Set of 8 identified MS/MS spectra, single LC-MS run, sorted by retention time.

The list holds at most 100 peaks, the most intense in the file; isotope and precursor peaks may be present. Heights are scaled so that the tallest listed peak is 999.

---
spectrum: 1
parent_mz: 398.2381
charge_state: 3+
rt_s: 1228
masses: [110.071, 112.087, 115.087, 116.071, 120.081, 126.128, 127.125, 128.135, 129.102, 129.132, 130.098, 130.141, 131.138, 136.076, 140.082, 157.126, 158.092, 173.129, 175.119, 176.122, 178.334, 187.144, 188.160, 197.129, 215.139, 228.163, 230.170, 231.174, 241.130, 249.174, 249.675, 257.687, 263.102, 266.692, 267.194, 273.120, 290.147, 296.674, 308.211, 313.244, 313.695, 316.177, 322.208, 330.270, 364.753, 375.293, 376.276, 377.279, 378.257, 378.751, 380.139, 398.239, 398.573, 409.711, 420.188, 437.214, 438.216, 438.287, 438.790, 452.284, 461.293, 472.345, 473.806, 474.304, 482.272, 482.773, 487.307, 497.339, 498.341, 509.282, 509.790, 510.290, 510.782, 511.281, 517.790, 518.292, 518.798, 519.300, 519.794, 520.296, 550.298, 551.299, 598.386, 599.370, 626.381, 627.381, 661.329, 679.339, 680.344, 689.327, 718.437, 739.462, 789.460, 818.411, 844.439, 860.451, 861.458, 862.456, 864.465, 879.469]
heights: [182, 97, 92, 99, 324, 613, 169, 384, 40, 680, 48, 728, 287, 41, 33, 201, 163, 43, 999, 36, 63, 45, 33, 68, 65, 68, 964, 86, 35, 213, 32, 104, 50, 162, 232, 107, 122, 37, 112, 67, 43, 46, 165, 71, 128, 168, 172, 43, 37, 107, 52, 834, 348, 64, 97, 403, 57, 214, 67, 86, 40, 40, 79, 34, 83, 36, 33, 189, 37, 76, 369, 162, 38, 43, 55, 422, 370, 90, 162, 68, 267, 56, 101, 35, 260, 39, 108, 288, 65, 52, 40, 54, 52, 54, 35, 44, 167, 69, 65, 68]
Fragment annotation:
- 175.119: y1+
- 290.147: y2+
- 437.214: y3+
- 550.298: y4+
- 679.339: y5+
- 257.687: b2++
- 322.208: b3++
- 378.751: b4++
- 452.284: b5++
- 158.092: y1-NH3+
- 273.120: y2-NH3+
- 420.188: y3-NH3+
- 661.329: y5-H2O+
- 818.411: y6-NH3+
- 409.711: y6-NH3++
- 497.339: b2-NH3+
- 249.174: b2-NH3++
- 626.381: b3-NH3+
- 313.695: b3-NH3++
- 739.462: b4-NH3+
- 330.270: a1+
- 398.239: precursor+++
- 263.102: internal FD
- 112.087: imm(R-NH3)
- 120.081: imm(F)
- 230.170: tag ion
- 126.128: tag reporter
- 127.125: tag reporter
- 128.135: tag reporter
- 129.132: tag reporter
- 130.141: tag reporter
- 131.138: tag reporter
- 176.122: y1+ iso1
- 231.174: tag ion iso1
- 249.675: b2-NH3++ iso1
- 398.573: precursor+++ iso1
- 438.216: y3+ iso1
- 498.341: b2-NH3+ iso1
- 551.299: y4+ iso1
- 627.381: b3-NH3+ iso1
- 680.344: y5+ iso1
Hits: {"(tmt)-KREIFDR": "probable"}

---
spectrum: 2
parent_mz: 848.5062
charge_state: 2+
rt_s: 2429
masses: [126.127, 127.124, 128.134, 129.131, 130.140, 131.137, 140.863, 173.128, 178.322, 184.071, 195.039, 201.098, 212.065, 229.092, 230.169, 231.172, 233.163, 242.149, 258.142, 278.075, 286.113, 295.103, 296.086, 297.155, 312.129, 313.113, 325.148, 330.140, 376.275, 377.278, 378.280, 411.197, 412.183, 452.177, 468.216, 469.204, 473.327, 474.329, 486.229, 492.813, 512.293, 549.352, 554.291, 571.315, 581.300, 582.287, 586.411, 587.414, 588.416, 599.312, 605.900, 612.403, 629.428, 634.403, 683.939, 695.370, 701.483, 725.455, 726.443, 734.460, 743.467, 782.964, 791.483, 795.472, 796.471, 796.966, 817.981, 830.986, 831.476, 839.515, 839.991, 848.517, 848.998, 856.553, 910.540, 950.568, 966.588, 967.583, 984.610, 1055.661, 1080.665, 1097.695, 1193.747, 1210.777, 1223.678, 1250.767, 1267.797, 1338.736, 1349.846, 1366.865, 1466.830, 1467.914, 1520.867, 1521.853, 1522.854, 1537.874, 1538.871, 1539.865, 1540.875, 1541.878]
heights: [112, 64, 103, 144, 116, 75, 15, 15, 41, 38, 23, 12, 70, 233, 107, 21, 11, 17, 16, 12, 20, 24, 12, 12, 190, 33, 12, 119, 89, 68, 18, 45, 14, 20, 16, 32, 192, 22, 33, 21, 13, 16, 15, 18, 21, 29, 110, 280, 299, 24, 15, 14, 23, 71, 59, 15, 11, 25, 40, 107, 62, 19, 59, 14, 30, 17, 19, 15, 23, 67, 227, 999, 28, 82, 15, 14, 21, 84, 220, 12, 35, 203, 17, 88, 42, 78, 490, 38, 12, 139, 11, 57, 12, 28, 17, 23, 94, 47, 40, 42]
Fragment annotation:
- 376.275: y1+
- 473.327: y2+
- 629.428: y3+
- 743.467: y4+
- 856.553: y5+
- 984.610: y6+
- 492.813: y6++
- 1097.695: y7+
- 549.352: y7++
- 1210.777: y8+
- 1267.797: y9+
- 634.403: y9++
- 1366.865: y10+
- 683.939: y10++
- 1467.914: y11+
- 734.460: y11++
- 791.483: y12++
- 229.092: b2+
- 330.140: b3+
- 486.229: b5+
- 599.312: b6+
- 1223.678: b11+
- 612.403: y3-NH3+
- 726.443: y4-NH3+
- 967.583: y6-NH3+
- 1080.665: y7-NH3+
- 1193.747: y8-NH3+
- 1250.767: y9-NH3+
- 1349.846: y10-NH3+
- 725.455: y11-H2O++
- 782.964: y12-NH3++
- 212.065: b2-NH3+
- 312.129: b3-H2O+
- 313.113: b3-NH3+
- 411.197: b4-H2O+
- 412.183: b4-NH3+
- 468.216: b5-H2O+
- 469.204: b5-NH3+
- 581.300: b6-H2O+
- 582.287: b6-NH3+
- 695.370: b7-NH3+
- 201.098: a2+
- 571.315: a6+
- 839.991: precursor-NH3++
- 242.149: internal IQ
- 258.142: internal TVG
- 512.293: internal QLNR
- 230.169: tag ion
- 126.127: tag reporter
- 127.124: tag reporter
- 128.134: tag reporter
- 129.131: tag reporter
- 130.140: tag reporter
- 131.137: tag reporter
- 231.172: tag ion iso1
- 474.329: y2+ iso1
Hits: {"NNTVGLIQLNRPK(tmt)": "secure"}

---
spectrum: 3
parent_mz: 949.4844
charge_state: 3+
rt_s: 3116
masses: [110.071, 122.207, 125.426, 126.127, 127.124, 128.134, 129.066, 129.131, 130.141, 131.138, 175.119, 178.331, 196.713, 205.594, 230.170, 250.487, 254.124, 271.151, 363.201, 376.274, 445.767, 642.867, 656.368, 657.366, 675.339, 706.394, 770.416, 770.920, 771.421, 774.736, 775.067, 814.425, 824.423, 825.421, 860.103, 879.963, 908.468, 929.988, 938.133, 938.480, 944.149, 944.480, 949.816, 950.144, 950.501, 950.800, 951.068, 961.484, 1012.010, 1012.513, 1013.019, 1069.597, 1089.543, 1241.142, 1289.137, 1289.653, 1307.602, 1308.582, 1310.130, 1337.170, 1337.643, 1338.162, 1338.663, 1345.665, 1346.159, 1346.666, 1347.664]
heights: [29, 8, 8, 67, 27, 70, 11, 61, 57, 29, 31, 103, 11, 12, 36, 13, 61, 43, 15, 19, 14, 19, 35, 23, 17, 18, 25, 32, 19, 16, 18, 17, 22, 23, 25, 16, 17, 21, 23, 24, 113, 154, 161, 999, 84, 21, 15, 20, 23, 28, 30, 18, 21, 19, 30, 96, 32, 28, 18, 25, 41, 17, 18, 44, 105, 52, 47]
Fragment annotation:
- 175.119: y1+
- 363.201: y3+
- 824.423: y7+
- 961.484: y8+
- 1089.543: y10+
- 1307.602: y12+
- 271.151: b2+
- 825.421: b8+
- 656.368: b10++
- 770.416: b12++
- 1012.010: b17++
- 254.124: b2-NH3+
- 110.071: imm(H)
- 230.170: tag ion
- 126.127: tag reporter
- 127.124: tag reporter
- 128.134: tag reporter
- 129.131: tag reporter
- 130.141: tag reporter
- 131.138: tag reporter
- 770.920: b12++ iso1
- 771.421: b12++ iso2
- 1012.513: b17++ iso1
- 1013.019: b17++ iso2
Hits: {"NRPGSALEK(tmt)EVESMGAHLNAYSTR": "probable"}

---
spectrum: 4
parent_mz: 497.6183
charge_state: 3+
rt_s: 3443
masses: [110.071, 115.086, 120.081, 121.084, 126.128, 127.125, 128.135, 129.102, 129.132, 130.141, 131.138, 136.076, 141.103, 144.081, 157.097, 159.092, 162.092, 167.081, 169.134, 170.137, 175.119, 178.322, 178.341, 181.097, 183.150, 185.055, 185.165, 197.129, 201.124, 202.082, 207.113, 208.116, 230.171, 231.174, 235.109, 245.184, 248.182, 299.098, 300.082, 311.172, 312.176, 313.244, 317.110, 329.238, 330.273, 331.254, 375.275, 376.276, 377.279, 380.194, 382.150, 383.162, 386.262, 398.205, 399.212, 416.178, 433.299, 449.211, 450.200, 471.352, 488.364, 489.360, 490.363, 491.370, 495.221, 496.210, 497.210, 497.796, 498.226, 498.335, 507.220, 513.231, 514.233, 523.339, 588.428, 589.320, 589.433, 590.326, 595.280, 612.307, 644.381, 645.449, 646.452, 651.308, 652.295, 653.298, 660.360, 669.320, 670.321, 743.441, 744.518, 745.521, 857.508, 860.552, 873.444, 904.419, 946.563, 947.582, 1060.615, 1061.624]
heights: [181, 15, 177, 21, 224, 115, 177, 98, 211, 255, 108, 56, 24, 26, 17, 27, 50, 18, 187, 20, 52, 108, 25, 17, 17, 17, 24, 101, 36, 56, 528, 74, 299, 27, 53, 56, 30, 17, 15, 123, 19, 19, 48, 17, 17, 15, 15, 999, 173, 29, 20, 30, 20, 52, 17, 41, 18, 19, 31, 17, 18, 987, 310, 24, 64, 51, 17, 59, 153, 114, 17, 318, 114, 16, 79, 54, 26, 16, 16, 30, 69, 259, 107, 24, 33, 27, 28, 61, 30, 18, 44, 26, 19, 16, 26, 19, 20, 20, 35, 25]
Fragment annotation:
- 376.276: y1+
- 489.360: y2+
- 245.184: y2++
- 588.428: y3+
- 645.449: y4+
- 744.518: y5+
- 1060.615: y8+
- 235.109: b2+
- 471.352: y2-H2O+
- 207.113: a2+
- 129.102: internal VG-CO
- 157.097: internal VG
- 169.134: internal PV-CO
- 197.129: internal PV
- 202.082: internal NS
- 299.098: internal NSD-H2O
- 311.172: internal PVN
- 317.110: internal NSD
- 398.205: internal PVNS
- 416.178: internal VNSD
- 513.231: internal PVNSD
- 120.081: imm(F)
- 230.171: tag ion
- 126.128: tag reporter
- 127.125: tag reporter
- 128.135: tag reporter
- 129.132: tag reporter
- 130.141: tag reporter
- 131.138: tag reporter
- 121.084: imm(F) iso1
- 170.137: internal PV-CO iso1
- 208.116: a2+ iso1
- 231.174: tag ion iso1
- 312.176: internal PVN iso1
- 377.279: y1+ iso1
- 399.212: internal PVNS iso1
- 490.363: y2+ iso1
- 491.370: y2+ iso2
- 514.233: internal PVNSD iso1
- 589.433: y3+ iso1
- 646.452: y4+ iso1
- 745.521: y5+ iso1
- 1061.624: y8+ iso1
Hits: {"SFPVNSDVGVLK(tmt)": "secure"}

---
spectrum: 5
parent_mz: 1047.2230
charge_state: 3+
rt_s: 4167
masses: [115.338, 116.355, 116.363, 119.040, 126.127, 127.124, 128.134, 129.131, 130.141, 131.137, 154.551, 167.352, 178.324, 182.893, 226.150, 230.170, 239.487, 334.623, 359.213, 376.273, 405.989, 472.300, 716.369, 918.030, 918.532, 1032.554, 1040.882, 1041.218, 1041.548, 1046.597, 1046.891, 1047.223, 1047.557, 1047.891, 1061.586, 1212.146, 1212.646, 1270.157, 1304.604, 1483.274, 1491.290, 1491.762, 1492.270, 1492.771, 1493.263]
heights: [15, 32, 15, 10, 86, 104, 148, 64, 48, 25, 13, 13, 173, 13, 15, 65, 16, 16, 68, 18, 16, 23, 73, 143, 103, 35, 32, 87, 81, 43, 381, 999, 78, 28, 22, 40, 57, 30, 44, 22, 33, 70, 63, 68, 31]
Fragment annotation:
- 376.273: y1+
- 918.030: y12++
- 1061.586: y15++
- 1212.146: y18++
- 359.213: b1+
- 472.300: b2+
- 716.369: b4+
- 1304.604: b10+
- 1040.882: precursor-H2O+++
- 1041.218: precursor-NH3+++
- 1046.891: precursor+++
- 230.170: tag ion
- 126.127: tag reporter
- 127.124: tag reporter
- 128.134: tag reporter
- 129.131: tag reporter
- 130.141: tag reporter
- 131.137: tag reporter
- 918.532: y12++ iso1
- 1041.548: precursor-NH3+++ iso1
- 1047.223: precursor+++ iso1
- 1047.557: precursor+++ iso2
- 1047.891: precursor+++ iso3
- 1212.646: y18++ iso1
Hits: {"(tmt)-ELEDATETADAMNREVSSLK(tmt)NK(tmt) isolated at M+1": "probable"}

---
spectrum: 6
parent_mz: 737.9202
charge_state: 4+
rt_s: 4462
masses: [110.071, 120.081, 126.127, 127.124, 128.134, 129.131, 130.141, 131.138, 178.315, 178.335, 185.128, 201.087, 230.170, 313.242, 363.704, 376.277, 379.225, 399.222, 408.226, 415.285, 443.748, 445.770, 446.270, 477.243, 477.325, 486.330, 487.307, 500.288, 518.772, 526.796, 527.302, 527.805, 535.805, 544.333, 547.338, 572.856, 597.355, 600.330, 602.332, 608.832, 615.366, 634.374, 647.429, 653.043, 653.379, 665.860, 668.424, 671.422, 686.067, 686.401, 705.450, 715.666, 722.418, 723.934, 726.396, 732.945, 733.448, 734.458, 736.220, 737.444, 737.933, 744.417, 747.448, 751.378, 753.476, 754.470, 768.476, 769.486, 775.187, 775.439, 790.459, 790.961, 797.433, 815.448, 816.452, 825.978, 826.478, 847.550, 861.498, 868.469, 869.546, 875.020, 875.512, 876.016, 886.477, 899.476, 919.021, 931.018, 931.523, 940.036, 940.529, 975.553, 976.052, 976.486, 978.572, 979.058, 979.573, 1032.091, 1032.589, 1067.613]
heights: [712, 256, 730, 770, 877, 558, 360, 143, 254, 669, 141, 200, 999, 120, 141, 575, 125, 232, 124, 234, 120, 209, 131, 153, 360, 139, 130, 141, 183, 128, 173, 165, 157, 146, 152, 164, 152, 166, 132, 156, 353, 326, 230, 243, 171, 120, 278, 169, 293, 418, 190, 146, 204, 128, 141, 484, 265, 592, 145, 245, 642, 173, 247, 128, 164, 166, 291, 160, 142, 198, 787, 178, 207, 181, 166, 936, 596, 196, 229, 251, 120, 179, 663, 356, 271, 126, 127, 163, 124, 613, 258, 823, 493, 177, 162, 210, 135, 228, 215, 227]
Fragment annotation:
- 376.277: y1+
- 477.325: y2+
- 647.429: y4+
- 734.458: y5+
- 847.550: y6+
- 978.572: y7+
- 668.424: y8++
- 732.945: y9++
- 790.459: y10++
- 527.302: y10+++
- 825.978: y11++
- 875.512: y12++
- 940.036: y13++
- 975.553: y14++
- 1032.091: y15++
- 1067.613: y16++
- 201.087: b2+
- 615.366: b4+
- 744.417: b5+
- 815.448: b6+
- 408.226: b6++
- 886.477: b7+
- 443.748: b7++
- 500.288: b8++
- 535.805: b9++
- 600.330: b10++
- 723.934: y9-H2O++
- 931.018: y13-H2O++
- 597.355: b4-H2O+
- 726.396: b5-H2O+
- 363.704: b5-H2O++
- 797.433: b6-H2O+
- 399.222: b6-H2O++
- 868.469: b7-H2O+
- 526.796: b9-H2O++
- 185.128: internal AL
- 415.285: internal GK(tmt)
- 487.307: internal K(tmt)E
- 602.332: internal DEK(tmt)
- 230.170: tag ion
- 126.127: tag reporter
- 127.124: tag reporter
- 128.134: tag reporter
- 129.131: tag reporter
- 130.141: tag reporter
- 131.138: tag reporter
- 733.448: y9++ iso1
- 790.961: y10++ iso1
- 816.452: b6+ iso1
- 826.478: y11++ iso1
- 876.016: y12++ iso1
- 931.523: y13-H2O++ iso1
- 976.052: y14++ iso1
- 979.573: y7+ iso1
- 1032.589: y15++ iso1
Hits: {"EAGK(tmt)EAALAEVADEK(tmt)MLSGLTK(tmt)": "secure"}

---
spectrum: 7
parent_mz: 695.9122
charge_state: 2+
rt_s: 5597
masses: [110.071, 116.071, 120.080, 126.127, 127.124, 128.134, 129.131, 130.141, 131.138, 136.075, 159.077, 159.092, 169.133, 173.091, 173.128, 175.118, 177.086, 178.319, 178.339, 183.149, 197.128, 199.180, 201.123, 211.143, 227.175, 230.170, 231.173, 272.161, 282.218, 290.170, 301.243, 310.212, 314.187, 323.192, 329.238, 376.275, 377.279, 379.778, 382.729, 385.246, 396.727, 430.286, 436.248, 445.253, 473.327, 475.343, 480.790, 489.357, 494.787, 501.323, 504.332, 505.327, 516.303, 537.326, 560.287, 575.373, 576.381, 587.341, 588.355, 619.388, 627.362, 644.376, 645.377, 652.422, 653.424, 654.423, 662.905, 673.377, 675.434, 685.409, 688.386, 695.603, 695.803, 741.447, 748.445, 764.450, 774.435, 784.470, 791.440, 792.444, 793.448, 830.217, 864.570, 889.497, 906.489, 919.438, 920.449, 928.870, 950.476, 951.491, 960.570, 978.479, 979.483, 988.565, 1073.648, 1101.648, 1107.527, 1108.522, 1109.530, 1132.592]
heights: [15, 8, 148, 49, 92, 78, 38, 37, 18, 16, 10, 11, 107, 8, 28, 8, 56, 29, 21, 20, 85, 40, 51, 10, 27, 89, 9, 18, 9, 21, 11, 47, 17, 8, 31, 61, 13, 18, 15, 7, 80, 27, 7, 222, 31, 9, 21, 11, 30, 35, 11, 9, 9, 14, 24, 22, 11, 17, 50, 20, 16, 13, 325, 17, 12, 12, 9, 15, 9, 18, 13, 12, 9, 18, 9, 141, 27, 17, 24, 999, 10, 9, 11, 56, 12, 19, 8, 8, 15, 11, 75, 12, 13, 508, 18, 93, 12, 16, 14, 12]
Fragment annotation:
- 177.086: y2+
- 290.170: y3+
- 329.238: b1+
- 430.286: b2+
- 501.323: b3+
- 588.355: b4+
- 645.377: b5+
- 792.444: b6+
- 889.497: b7+
- 988.565: b8+
- 1101.648: b9+
- 159.077: y2-H2O+
- 272.161: y3-H2O+
- 385.246: y4-H2O+
- 627.362: b5-H2O+
- 774.435: b6-H2O+
- 301.243: a1+
- 473.327: a3+
- 764.450: a6+
- 960.570: a8+
- 1073.648: a9+
- 169.133: internal PV-CO
- 173.091: internal TA
- 173.128: internal LS-CO
- 197.128: internal PV
- 199.180: internal IL-CO
- 201.123: internal LS
- 227.175: internal IL
- 310.212: internal PVI
- 120.080: imm(F)
- 230.170: tag ion
- 126.127: tag reporter
- 127.124: tag reporter
- 128.134: tag reporter
- 129.131: tag reporter
- 130.141: tag reporter
- 131.138: tag reporter
- 231.173: tag ion iso1
- 793.448: b6+ iso1
Hits: {"(tmt)-VTASGFPVILSA": "secure"}

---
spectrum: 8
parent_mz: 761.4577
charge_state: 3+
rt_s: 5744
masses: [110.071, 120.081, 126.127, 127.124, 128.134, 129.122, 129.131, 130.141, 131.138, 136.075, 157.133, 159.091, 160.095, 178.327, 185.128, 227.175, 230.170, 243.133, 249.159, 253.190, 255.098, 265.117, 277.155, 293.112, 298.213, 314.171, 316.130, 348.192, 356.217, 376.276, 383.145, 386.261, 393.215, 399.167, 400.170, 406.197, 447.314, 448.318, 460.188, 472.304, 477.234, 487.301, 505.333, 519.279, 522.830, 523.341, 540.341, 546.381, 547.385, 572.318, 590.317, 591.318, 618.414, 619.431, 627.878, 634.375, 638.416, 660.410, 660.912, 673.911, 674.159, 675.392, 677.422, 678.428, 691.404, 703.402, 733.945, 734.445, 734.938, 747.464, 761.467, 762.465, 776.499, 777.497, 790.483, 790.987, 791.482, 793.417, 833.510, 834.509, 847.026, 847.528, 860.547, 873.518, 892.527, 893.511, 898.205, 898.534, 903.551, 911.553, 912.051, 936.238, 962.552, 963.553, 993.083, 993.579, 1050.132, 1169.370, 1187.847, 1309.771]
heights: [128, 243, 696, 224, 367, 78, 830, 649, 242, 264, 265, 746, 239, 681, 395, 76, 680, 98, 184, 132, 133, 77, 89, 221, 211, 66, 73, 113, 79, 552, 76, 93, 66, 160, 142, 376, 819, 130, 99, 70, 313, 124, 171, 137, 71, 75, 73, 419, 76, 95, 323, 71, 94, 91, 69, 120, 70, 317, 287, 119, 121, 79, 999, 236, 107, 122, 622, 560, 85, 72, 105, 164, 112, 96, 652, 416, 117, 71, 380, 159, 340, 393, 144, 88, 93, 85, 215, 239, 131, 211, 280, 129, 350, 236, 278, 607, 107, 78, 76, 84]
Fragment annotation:
- 376.276: y1+
- 447.314: y2+
- 546.381: y3+
- 677.422: y4+
- 776.499: y5+
- 833.510: y6+
- 962.552: y7+
- 660.410: y8++
- 733.945: y9++
- 790.483: y10++
- 847.026: y11++
- 911.553: y12++
- 993.083: y13++
- 185.128: b2+
- 298.213: b3+
- 590.317: b5+
- 703.402: b6+
- 157.133: a2+
- 227.175: internal LL
- 243.133: internal EL
- 249.159: internal IY-CO
- 265.117: internal YE-CO
- 277.155: internal IY
- 293.112: internal YE
- 348.192: internal AIY
- 356.217: internal ELL
- 406.197: internal IYE
- 477.234: internal AIYE
- 505.333: internal FK(tmt)
- 519.279: internal IYEL
- 618.414: internal LFK(tmt)
- 634.375: internal FK(tmt)E
- 747.464: internal LFK(tmt)E
- 120.081: imm(F)
- 136.075: imm(Y)
- 230.170: tag ion
- 126.127: tag reporter
- 127.124: tag reporter
- 128.134: tag reporter
- 129.131: tag reporter
- 130.141: tag reporter
- 131.138: tag reporter
- 448.318: y2+ iso1
- 547.385: y3+ iso1
- 591.318: b5+ iso1
- 660.912: y8++ iso1
- 678.428: y4+ iso1
- 734.445: y9++ iso1
- 777.497: y5+ iso1
- 790.987: y10++ iso1
- 791.482: y10++ iso2
- 834.509: y6+ iso1
- 847.528: y11++ iso1
- 912.051: y12++ iso1
- 963.553: y7+ iso1
- 993.579: y13++ iso1
Hits: {"IAIYELLFK(tmt)EGVMVAK(tmt)": "secure"}

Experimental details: Origin (species): Homo sapiens. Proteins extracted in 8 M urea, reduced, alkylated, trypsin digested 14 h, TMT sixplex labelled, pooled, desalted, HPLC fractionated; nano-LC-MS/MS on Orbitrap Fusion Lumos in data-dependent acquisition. The sample: material: cultured cells. The protein sample was treated with trypsin for digestion. The measurements used Orbitrap Fusion Lumos as the mass spectrometer and HCD for fragmentation.